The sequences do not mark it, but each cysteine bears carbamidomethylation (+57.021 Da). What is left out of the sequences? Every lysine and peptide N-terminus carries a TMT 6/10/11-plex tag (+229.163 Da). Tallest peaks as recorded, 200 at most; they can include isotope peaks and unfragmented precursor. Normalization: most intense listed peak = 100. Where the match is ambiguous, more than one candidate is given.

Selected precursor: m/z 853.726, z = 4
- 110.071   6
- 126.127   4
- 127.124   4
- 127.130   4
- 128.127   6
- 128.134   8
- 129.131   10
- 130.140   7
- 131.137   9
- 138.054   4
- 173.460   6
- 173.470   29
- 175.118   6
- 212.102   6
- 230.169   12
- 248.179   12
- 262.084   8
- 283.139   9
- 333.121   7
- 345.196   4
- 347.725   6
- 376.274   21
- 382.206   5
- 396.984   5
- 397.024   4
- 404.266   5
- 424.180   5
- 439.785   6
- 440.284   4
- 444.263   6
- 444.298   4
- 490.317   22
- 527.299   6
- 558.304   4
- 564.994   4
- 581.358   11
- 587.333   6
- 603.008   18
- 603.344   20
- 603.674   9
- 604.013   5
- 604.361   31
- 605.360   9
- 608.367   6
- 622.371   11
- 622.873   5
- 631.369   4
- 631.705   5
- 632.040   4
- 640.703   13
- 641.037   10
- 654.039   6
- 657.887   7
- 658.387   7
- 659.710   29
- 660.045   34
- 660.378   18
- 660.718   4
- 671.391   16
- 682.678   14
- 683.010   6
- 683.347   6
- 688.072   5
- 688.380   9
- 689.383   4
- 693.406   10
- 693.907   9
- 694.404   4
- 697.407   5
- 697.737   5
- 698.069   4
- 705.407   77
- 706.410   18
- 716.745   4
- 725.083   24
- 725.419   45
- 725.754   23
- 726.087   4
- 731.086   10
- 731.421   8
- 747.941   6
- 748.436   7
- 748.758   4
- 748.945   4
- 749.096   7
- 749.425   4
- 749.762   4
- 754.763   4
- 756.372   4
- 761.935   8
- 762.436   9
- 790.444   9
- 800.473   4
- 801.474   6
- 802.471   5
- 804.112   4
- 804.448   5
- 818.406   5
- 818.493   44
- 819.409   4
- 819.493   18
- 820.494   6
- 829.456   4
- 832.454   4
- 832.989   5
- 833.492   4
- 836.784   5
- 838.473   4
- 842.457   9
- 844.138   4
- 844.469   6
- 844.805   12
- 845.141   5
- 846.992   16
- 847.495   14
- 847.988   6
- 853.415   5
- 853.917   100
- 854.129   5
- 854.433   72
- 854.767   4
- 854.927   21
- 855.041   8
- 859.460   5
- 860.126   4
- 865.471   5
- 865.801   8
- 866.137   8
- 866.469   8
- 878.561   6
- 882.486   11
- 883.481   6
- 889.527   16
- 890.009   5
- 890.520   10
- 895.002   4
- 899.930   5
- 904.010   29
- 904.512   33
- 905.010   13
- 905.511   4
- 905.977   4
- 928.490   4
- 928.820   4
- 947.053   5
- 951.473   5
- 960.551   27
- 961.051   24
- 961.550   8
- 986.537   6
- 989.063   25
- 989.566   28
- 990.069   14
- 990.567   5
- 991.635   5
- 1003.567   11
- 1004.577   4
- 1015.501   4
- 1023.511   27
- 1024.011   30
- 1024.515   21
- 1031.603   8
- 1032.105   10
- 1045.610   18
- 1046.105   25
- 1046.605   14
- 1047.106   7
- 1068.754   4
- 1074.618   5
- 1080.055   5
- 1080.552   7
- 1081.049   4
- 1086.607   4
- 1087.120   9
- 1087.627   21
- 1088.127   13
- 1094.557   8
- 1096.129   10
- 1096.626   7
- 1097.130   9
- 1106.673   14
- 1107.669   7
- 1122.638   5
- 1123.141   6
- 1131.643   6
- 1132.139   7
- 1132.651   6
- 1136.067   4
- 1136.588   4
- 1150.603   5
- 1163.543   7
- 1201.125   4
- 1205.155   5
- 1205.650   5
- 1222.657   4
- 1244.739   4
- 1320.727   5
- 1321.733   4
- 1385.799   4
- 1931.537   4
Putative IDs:
1) TIHILAIDHAAHGLNIGLTAM[Oxidation]NALTNNK, probability 0.99
Elemental formula: C144[13C]8H253N41[15N]2O43S | Theoretical neutral mass: 3410.8862 Da | Bonds covered: 25 of 27 | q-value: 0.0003 | Species: Chaetomium thermophilum | Residues whose order the peaks leave open: T1-I2, I7-D8
Fragment assignments: 110.07 -> immonium H; 126.13 -> reporter; 127.12 -> reporter; 127.13 -> reporter; 128.13 -> reporter; 128.13 -> reporter; 129.13 -> reporter; 130.14 -> reporter; 131.14 -> reporter; 230.17 -> tag ion; 262.08 -> int. M[Oxidation]N; 333.12 -> int. AM[Oxidation]N; 347.73 -> b4++; 376.27 -> y1; 404.27 -> b5++; 439.79 -> b6++; 440.28 -> b6++ iso1; 444.30 -> b2; 490.32 -> y2; 527.30 -> b13+++; 564.99 -> b14+++; 581.36 -> b3; 587.33 -> y3-NH3; 603.01 -> b15+++; 603.34 -> b15+++ iso1; 603.67 -> b15+++ iso2; 604.01 -> b15+++ iso3; 604.36 -> y3; 605.36 -> y3 iso1; 622.37 -> b9++; 622.87 -> b9++ iso1; 640.70 -> b16+++; 641.04 -> b16+++ iso1; 657.89 -> b10++; 658.39 -> b10++ iso1; 659.71 -> b17+++; 660.05 -> b17+++ iso1; 660.38 -> b17+++ iso2; 660.72 -> b17+++ iso3; 688.38 -> y4-NH3; 689.38 -> y4-NH3 iso1; 693.41 -> b11++; 693.91 -> b11++ iso1; 694.40 -> b11++ iso2; 697.41 -> b18+++; 697.74 -> b18+++ iso1; 698.07 -> b18+++ iso2; 705.41 -> y4; 706.41 -> y4 iso1; 731.09 -> b19+++; 731.42 -> b19+++ iso1; 754.76 -> b20+++; 761.94 -> b12++; 762.44 -> b12++ iso1; 790.44 -> b13++; 800.47 -> y5-H2O; 818.49 -> y5; 819.49 -> y5 iso1; 820.49 -> y5 iso2; 846.99 -> b14++; 847.50 -> b14++ iso1; 865.47 -> b23+++; 865.80 -> b23+++ iso1; 866.14 -> b23+++ iso2; 866.47 -> b23+++ iso3; 878.56 -> b6; 889.53 -> y6; 895.00 -> b15-H2O++; 904.01 -> b15++; 904.51 -> b15++ iso1; 905.01 -> b15++ iso2; 905.51 -> b15++ iso3; 960.55 -> b16++; 961.05 -> b16++ iso1; 961.55 -> b16++ iso2; 986.54 -> y7-NH3; 989.06 -> b17++; 989.57 -> b17++ iso1; 990.07 -> b17++ iso2; 990.57 -> b17++ iso3; 1003.57 -> y7; 1004.58 -> y7 iso1; 1045.61 -> b18++; 1046.11 -> b18++ iso1; 1046.61 -> b18++ iso2; 1047.11 -> b18++ iso3; 1086.61 -> y8-CH4SO; 1087.12 -> b19-H2O++; 1087.63 -> b19-H2O++ iso1; 1088.13 -> b19-H2O++ iso2; 1096.13 -> b19++; 1096.63 -> b19++ iso1; 1097.13 -> b19++ iso2; 1106.67 -> b8; 1107.67 -> b8 iso1; 1122.64 -> b20-H2O++; 1123.14 -> b20-H2O++ iso1; 1131.64 -> b20++; 1132.14 -> b20++ iso1; 1132.65 -> b20++ iso2; 1150.60 -> y8; 1205.16 -> b21++; 1205.65 -> b21++ iso1; 1385.80 -> b11

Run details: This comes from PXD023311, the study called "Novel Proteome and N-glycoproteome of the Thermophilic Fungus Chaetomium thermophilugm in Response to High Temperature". Derived from Thermochaetoides thermophila. The sample: strain: CGMCC 3.17990; material: mycelium; medium: CCM medium; time: 3 days growth; temperature: 30, 50 and 55 °C mixed in one TMT set; fraction: 8. Enzyme: trypsin. These are HCD spectra acquired on Q Exactive Plus.